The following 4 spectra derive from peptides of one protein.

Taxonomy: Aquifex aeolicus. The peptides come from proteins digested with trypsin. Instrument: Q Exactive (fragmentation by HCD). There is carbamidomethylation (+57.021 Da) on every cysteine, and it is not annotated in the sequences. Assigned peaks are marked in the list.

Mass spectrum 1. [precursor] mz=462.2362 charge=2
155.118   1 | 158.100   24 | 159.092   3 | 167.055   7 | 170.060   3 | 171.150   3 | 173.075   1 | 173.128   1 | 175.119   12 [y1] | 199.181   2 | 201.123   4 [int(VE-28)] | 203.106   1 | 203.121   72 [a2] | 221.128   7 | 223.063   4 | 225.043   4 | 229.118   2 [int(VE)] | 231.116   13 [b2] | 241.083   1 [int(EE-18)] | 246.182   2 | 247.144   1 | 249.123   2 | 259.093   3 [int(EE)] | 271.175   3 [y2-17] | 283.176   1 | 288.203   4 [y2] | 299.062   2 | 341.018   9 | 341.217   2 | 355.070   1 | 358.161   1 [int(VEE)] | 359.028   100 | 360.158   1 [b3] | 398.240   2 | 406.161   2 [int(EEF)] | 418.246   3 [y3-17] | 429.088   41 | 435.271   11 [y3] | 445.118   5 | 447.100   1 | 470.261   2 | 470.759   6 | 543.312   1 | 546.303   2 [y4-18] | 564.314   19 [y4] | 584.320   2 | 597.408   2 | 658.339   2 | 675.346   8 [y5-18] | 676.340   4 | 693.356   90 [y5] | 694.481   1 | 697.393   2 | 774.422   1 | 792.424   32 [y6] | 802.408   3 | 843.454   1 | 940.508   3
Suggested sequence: MVEEFIR
Estimated confidence: 99%

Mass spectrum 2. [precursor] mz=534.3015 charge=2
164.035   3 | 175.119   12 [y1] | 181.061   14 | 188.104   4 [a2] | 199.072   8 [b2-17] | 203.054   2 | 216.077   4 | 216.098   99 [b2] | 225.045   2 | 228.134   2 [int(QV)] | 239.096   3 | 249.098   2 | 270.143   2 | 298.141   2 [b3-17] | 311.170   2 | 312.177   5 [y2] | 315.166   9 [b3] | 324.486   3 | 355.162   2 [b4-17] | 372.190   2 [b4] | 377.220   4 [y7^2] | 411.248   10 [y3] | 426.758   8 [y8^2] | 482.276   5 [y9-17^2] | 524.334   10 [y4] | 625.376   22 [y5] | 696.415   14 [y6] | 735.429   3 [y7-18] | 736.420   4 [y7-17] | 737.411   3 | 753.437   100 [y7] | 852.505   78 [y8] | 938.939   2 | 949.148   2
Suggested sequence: SQVGATIVHR
Estimated confidence: 99%

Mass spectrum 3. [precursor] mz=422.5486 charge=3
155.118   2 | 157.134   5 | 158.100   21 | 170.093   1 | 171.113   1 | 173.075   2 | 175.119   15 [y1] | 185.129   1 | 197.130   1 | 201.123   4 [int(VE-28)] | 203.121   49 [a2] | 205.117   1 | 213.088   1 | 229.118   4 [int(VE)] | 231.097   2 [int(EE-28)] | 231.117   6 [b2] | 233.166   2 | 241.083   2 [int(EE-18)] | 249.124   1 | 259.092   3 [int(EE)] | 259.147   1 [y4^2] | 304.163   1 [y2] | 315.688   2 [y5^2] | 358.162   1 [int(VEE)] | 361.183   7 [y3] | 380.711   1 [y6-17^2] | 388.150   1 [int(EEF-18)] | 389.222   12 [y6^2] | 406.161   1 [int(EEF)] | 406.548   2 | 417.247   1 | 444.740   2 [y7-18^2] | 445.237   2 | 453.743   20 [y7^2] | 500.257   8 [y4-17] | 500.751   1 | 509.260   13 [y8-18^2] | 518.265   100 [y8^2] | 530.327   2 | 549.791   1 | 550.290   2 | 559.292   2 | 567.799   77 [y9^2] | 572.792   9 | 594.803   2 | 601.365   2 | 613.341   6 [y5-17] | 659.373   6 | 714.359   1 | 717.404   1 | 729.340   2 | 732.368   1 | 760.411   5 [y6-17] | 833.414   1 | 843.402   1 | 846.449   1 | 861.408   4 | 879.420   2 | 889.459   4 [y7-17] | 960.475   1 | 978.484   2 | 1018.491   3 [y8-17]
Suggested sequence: MVEEFIRGER
Estimated confidence: 99%

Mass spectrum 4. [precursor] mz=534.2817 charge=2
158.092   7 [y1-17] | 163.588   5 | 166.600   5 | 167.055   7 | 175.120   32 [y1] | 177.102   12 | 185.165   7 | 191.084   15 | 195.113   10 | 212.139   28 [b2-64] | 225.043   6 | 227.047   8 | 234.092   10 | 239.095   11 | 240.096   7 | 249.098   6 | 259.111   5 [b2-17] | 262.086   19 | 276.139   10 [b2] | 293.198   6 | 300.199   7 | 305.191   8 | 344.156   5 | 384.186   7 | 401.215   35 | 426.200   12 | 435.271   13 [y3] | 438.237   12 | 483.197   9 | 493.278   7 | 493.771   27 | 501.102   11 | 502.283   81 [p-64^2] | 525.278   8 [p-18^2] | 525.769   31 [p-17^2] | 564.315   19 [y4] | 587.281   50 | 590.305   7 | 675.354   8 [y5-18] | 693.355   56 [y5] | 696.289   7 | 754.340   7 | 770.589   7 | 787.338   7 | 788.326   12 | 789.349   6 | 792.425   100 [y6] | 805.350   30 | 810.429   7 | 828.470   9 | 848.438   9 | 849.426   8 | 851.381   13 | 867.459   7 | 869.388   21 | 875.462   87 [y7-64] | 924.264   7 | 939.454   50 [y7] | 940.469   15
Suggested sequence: KM[Oxidation]VEEFIR
Estimated confidence: 99%

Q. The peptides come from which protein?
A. Inositol-3-phosphate synthase (ENJ61_05275, A0A7C5L9K3).

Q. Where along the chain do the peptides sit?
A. SQVGATIVHR (197-206), KMVEEFIR (356-363), MVEEFIR (357-363), MVEEFIRGER (357-366).

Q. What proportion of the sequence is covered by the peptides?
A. Together they cover 21 out of 368 residues (6%).